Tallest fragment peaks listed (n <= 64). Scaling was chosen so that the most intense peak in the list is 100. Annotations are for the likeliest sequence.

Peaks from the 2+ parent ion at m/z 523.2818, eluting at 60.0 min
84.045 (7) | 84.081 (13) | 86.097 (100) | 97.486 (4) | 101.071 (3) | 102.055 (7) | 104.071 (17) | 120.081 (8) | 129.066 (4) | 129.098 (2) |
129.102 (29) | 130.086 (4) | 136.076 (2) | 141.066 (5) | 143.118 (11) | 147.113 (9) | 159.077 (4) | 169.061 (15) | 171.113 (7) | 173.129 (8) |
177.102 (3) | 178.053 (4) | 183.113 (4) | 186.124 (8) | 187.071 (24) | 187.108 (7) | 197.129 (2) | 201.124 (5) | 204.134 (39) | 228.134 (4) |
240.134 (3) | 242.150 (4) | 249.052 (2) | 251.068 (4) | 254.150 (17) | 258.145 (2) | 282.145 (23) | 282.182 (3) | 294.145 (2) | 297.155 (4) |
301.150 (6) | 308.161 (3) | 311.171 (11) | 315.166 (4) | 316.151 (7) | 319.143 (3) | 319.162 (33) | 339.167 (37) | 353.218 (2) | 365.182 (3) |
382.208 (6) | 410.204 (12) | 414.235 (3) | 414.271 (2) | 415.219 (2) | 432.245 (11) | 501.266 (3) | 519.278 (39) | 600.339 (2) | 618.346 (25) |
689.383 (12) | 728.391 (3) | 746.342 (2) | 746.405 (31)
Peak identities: 84.045 [imm(E-H2O)], 84.081 [imm(K-NH3)], 86.097 [imm(L/I)], 101.071 [internal GA-CO], 102.055 [a1], 129.066 [internal GA], 129.102 [y1-H2O], 130.086 [y1-NH3], 143.118 [internal GL-CO], 147.113 [y1], 159.077 [a2], 169.061 [b2-H2O], 171.113 [internal GL], 173.129 [internal SL-CO], 183.113 [internal SL-H2O], 186.124 [y2-H2O], 187.071 [b2], 187.108 [y2-NH3], 201.124 [internal SL], 204.134 [y2], 228.134 [internal GLG], 240.134 [internal AVS-H2O], 242.150 [internal LGA], 258.145 [internal AVS], 282.145 [b3-H2O], 301.150 [y3-H2O], 315.166 [internal GAVS], 316.151 [internal SLD], 319.162 [y3], 339.167 [b4-H2O], 410.204 [b5-H2O], 414.235 [y4-H2O], 415.219 [y4-NH3], 432.245 [y4], 501.266 [y5-H2O], 519.278 [y5], 600.339 [y6-H2O], 618.346 [y6], 689.383 [y7], 728.391 [y8-H2O], 746.405 [y8]
Best match: EGLGAVSLDGK (confidence 99%)
Mods: none | Molecular formula: C44H76N12O17 | Calculated monoisotopic mass: 1044.5451 Da | Backbone bonds with an ion: 9 of 10 | Measured neutral mass: 1044.549 Da

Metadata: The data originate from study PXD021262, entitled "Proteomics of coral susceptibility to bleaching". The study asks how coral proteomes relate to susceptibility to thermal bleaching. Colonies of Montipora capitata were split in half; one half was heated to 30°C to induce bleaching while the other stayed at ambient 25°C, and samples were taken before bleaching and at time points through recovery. Conditions of this sample: organism: Montipora capitata; material: coral tissue and skeletal matrix. For digestion, trypsin was used. Measured on Q Exactive (HCD).